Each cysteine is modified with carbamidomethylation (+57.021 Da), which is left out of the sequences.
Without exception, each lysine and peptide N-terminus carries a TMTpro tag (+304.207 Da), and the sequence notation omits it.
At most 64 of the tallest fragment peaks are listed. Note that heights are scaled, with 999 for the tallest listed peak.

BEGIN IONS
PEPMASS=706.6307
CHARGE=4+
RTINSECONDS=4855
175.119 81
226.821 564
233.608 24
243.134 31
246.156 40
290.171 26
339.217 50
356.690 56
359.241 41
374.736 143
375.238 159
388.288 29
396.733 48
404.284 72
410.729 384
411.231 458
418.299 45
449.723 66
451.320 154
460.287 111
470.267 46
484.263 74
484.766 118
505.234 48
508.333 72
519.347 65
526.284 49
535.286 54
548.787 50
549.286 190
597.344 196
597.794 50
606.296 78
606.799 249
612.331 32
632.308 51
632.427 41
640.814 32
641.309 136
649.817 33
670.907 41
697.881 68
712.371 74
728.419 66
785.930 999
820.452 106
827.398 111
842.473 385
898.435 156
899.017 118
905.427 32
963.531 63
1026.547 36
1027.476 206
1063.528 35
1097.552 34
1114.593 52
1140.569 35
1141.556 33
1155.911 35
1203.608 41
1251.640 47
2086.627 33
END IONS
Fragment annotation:
mz,ion
175.119,y1+ +R
246.156,y2+ +A
359.241,y3+ +I
460.287,y4+ +T
597.344,y5+ +H
712.371,y6+ +D
356.690,y6++
827.398,y7+ +D
898.435,y8+ +A
449.723,y8++
1027.476,y9+ +E
1140.569,y10+ +L
1203.608,y21++
418.299,b1+ +L
519.347,b2+ +T
632.427,b3+ +I
508.333,b6++ +QVR
670.907,b9++ +PPM
728.419,b10++ +D
785.930,b11++ +D
842.473,b12++ +L
899.017,b13++ +L
963.531,b14++ +E
290.171,y5-H2O++
505.234,y9-H2O++
243.134,int. LE
Call: LTIQVRPPMDDLLEADDHTIAR (confidence 99%)
Mods: only the fixed ones | Error: +0.6 ppm | Order not fixed by the main ion series: Q4-R6, P7-M9

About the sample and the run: Protein digestion was performed with trypsin. The instrument was Orbitrap Fusion Lumos.